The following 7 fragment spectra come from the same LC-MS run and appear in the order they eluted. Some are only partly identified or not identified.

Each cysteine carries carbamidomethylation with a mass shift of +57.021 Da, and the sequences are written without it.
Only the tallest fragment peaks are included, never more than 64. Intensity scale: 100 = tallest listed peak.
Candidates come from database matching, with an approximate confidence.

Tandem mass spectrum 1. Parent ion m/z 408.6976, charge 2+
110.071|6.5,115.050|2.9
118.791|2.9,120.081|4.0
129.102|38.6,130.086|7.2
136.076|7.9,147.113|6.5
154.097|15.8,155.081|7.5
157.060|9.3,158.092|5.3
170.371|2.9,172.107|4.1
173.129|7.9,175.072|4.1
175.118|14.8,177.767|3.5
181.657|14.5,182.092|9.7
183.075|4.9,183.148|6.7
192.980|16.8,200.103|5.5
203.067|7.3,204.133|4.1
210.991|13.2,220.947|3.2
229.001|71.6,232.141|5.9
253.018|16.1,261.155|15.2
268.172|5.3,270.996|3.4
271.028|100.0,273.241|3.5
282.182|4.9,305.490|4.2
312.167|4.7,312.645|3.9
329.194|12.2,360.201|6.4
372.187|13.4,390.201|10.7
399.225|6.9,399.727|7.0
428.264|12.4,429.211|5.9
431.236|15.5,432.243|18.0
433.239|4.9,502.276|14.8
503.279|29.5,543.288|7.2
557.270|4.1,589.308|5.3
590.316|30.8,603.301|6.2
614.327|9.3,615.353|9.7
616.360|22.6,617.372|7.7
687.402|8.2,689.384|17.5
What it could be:
1. SDADVGPR [0.85]
Intensity explained: 10% | Protein: Fido domain-containing protein (Rv3662c, I6YCP7) | Protein's organism: Mycobacterium tuberculosis | Precursor neutral mass: 815.381 Da | Residues the ladder does not order: S1-D2, G6-P7
Peaks accounted for:
y1 +R: 175.118
y3 +GP: 329.194
y4 +V: 428.264
y5 +D: 543.288
y6 +A: 614.327
b2 +SD: 203.067
y1-NH3: 158.092
y3-NH3: 312.167
a2: 175.072
Probable co-eluting peptide: KVSIEGGK (2+), giving y1 147.113, y2 204.133, y3 261.155, y4 390.201, y6 590.316, y7 689.384

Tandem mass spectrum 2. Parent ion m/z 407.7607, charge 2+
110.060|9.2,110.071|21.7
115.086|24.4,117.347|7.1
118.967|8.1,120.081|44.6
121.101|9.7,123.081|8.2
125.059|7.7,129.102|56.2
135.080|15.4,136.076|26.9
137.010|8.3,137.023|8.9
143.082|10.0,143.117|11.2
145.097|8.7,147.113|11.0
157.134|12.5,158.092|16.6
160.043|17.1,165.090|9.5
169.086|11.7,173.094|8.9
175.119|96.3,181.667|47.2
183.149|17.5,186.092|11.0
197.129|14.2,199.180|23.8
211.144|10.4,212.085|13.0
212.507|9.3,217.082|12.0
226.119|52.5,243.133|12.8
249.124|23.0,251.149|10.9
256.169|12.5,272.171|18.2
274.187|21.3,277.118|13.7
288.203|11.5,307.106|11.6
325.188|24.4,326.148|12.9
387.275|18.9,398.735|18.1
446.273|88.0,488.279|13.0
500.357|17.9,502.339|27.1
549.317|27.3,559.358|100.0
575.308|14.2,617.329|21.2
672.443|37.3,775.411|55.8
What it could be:
1. AAILSALR [0.75]
Precursor neutral mass: 813.507 Da
Peaks accounted for:
y1 +R: 175.119
y2 +L: 288.203
y4 +SA: 446.273
y5 +L: 559.358
y6 +I: 672.443
b2 +AA: 143.082
b3 +I: 256.169
y1-NH3: 158.092
a2: 115.086

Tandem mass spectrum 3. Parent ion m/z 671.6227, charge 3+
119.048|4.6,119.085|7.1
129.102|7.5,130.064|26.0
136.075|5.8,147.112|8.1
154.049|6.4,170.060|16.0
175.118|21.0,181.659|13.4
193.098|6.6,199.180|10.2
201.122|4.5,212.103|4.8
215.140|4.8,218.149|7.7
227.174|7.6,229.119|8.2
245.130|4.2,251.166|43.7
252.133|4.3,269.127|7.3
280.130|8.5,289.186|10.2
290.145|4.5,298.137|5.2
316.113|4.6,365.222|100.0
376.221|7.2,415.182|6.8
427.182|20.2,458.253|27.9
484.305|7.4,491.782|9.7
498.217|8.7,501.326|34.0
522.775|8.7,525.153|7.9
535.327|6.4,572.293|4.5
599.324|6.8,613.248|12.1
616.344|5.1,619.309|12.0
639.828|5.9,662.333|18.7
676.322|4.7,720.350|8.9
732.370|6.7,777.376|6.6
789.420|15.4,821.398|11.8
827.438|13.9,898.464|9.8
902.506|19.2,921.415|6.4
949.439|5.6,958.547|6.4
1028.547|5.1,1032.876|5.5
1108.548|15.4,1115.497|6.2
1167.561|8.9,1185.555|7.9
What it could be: no peptide assigned
Precursor neutral mass: 2011.846 Da

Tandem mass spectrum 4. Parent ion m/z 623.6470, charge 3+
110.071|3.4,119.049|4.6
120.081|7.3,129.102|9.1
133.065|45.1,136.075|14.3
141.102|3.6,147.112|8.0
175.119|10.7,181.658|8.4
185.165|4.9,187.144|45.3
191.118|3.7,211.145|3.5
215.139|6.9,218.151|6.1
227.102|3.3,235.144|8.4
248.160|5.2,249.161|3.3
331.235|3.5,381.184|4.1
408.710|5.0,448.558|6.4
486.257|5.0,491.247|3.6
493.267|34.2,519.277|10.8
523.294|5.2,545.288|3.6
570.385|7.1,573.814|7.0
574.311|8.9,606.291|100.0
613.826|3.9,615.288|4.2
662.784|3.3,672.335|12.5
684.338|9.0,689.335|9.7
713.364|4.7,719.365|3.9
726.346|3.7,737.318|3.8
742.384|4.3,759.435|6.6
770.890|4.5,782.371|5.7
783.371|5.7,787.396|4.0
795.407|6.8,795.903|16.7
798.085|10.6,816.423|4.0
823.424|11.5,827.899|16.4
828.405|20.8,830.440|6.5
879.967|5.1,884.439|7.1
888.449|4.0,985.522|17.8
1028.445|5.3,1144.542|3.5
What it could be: unidentified
Precursor neutral mass: 1867.919 Da

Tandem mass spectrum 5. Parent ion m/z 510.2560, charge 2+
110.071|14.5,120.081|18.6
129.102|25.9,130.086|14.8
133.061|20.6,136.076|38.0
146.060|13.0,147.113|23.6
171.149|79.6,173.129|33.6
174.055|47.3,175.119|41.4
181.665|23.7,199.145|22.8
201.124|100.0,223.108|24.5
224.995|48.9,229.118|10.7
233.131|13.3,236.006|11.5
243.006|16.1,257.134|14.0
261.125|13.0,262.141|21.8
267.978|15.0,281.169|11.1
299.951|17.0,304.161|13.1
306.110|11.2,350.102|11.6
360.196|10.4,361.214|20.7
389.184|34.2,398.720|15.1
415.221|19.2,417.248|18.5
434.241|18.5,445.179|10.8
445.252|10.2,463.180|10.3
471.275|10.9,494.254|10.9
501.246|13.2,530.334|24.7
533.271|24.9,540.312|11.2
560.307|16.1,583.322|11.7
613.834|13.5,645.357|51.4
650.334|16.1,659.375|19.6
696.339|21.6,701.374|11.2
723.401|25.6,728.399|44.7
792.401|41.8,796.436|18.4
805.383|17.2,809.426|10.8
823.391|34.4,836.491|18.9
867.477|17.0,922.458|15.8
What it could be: no confident match
Precursor neutral mass: 1018.497 Da

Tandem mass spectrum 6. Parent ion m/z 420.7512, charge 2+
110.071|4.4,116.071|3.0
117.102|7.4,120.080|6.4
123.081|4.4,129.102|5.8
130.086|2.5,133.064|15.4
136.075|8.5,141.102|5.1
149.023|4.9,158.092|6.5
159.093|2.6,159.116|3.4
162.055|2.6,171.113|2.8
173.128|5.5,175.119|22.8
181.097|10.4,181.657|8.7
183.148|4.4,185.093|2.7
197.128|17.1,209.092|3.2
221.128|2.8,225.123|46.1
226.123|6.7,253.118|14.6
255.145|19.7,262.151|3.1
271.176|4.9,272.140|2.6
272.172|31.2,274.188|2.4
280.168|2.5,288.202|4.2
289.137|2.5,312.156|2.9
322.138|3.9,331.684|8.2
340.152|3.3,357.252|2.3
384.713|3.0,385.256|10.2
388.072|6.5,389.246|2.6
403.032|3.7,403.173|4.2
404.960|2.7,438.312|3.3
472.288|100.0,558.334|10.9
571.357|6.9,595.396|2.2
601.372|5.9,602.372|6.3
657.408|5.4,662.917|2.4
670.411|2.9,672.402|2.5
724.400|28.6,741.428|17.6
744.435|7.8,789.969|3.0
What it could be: unassigned
Precursor neutral mass: 839.488 Da

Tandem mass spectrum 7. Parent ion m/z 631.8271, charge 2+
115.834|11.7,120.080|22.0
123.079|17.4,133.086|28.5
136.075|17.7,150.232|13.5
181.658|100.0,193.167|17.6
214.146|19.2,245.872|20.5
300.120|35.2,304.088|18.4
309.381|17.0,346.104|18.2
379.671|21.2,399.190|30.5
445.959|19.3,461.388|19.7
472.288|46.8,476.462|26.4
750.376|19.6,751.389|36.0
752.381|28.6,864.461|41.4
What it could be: unidentified
Precursor neutral mass: 1261.640 Da

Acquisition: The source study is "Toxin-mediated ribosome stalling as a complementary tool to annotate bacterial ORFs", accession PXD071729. Source organism: Mycobacterium tuberculosis H37Rv. Peptides were generated by digestion with trypsin. Instrument = Orbitrap Eclipse.